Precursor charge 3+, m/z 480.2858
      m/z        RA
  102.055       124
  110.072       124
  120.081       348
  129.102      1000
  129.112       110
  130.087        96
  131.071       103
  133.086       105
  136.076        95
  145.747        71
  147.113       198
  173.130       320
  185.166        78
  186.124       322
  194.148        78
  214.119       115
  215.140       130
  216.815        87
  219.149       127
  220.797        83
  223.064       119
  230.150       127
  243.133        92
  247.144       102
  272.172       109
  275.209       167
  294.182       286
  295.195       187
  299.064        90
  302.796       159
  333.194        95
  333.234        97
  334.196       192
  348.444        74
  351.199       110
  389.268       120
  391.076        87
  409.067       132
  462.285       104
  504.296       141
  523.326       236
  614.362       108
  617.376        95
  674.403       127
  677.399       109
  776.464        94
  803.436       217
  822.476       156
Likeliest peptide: TVRFIGELTKFK, high
Modified residues: none
Formula: C68H111N17O17
Calculated mass: 1437.8344 Da
Intensity explained: 45%
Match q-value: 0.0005
Organism: Mus musculus
Measured neutral mass: 1437.836 Da
Order not shown by the fragments: T1-F4, T9-K10
Fragment annotation:
102.055	E immonium
120.081	F immonium
129.102	y1-H2O
130.087	y1-NH3
147.113	y1
173.130	a2
294.182	y2
504.296	b4
523.326	y4
617.376	b5
674.403	b6
803.436	b7
822.476	y7

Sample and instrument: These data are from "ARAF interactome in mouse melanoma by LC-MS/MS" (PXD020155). The material is from Mus musculus. Conditions of this sample: strain: NRAS-mutated mouse melanoma cells; material: cultured melanoma cells; medium: HAM F-12 with 10% fetal bovine serum; extract: anti-ARAF immunoprecipitation, on-bead tryptic digest. Proteins were digested with trypsin. Spectra were acquired by HCD fragmentation; the instrument was Q Exactive HF-X.